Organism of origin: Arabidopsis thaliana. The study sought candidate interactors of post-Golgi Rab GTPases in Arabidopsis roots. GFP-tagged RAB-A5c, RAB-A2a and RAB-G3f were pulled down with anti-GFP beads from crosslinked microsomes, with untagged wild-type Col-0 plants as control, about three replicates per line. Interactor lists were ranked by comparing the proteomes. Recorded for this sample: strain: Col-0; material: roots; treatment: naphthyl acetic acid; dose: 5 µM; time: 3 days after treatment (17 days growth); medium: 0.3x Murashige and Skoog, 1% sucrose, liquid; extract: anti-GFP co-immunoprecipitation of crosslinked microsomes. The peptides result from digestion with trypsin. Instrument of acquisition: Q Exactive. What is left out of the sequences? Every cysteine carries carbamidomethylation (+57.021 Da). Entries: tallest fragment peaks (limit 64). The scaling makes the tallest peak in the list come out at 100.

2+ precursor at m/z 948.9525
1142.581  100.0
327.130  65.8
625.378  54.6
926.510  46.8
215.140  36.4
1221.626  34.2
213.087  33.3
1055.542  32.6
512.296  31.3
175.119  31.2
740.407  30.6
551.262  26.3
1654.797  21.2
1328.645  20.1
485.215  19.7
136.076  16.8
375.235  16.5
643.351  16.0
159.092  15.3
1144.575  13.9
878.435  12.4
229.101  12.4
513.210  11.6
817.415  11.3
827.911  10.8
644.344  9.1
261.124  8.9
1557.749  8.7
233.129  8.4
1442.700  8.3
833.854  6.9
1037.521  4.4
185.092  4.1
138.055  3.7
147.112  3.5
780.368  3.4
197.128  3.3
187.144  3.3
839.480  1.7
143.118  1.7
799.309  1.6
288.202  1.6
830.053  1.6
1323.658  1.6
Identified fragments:
175.119  y1 +R
288.202  y2 +L
375.235  y3 +S
512.296  y4 +H
625.378  y5 +I
740.407  y6 +D
839.480  y7 +V
926.510  y8 +S
1055.542  y9 +E
1142.581  y10 +S
1328.645  y11 +W
1442.700  y12 +N
1557.749  y13 +D
1654.797  y14 +P
1037.521  y9-H2O
215.140  a2
185.092  internal PD-CO
213.087  internal PD
327.130  internal PDN
513.210  internal PDNW
159.092  Imm-W
Candidate sequences:
  EIPDNWSESVDIHSLR	0.90
Monoisotopic mass: 1895.9014 Da
Stretches of unproven order: E1-I2